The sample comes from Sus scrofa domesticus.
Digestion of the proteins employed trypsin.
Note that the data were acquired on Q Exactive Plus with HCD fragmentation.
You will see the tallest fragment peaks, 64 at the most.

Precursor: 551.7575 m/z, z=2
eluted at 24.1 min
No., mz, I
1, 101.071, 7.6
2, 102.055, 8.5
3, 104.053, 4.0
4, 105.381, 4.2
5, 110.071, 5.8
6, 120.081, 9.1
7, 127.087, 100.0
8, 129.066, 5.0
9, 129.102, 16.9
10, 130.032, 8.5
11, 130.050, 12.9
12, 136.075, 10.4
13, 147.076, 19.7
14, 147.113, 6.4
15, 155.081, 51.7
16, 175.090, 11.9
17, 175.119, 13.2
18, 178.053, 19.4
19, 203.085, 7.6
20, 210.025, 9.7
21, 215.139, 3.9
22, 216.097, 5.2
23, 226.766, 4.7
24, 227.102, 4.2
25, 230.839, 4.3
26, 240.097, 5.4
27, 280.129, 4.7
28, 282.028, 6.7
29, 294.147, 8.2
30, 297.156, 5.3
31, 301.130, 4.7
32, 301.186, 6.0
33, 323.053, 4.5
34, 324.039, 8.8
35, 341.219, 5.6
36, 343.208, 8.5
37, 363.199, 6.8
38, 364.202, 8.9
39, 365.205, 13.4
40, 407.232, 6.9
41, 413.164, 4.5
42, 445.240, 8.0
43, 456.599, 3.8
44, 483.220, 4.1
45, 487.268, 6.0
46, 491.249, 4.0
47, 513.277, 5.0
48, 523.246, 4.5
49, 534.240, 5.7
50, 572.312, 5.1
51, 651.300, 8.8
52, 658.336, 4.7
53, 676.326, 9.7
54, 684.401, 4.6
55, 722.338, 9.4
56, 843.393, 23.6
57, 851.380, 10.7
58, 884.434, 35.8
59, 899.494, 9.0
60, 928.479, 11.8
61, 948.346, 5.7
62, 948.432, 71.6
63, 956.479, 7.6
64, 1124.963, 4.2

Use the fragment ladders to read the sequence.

Neutral precursor mass: 1101.500 Da, from m/z 551.7575 at charge 2+.

Take water plus a proton (19.018) as the start and read the y series from the C-terminus:
y1 147.113: +128.095 = K
y2 294.147: +147.034 = M(+15.99)
y3 407.232: +113.085 = L/I
y5 651.300: +244.068 = a gap that fits D + E (order open)
y6 722.338: +71.038 = A
y7 851.380: +129.042 = E
y8 948.432: +97.052 = P
Between the last y ion and the whole peptide (MH+): 154.08 = a gap that fits G + P (order open)

Partial sequence: {154.08}PEA{244.068}LM(ox)K. I and L are not distinguished.

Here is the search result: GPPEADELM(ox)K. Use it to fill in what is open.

- GP: calculated 154.074, observed 154.08
- DE: calculated 244.070, observed 244.068
The peptide's calculated mass is 1101.501 Da.

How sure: near certain
Peak annotations: 102.055 (imm(E)); 104.053 (imm(M)); 127.087 (a2); 129.102 (y1-H2O); 147.113 (y1); 155.081 (b2); 294.147 (y2); 407.232 (y3); 413.164 (int. PEAD); 491.249 (y9-CH4SO²⁺); 523.246 (y9²⁺); 651.300 (y5); 658.336 (y6-CH4SO); 722.338 (y6); 851.380 (y7); 884.434 (y8-CH4SO); 948.432 (y8)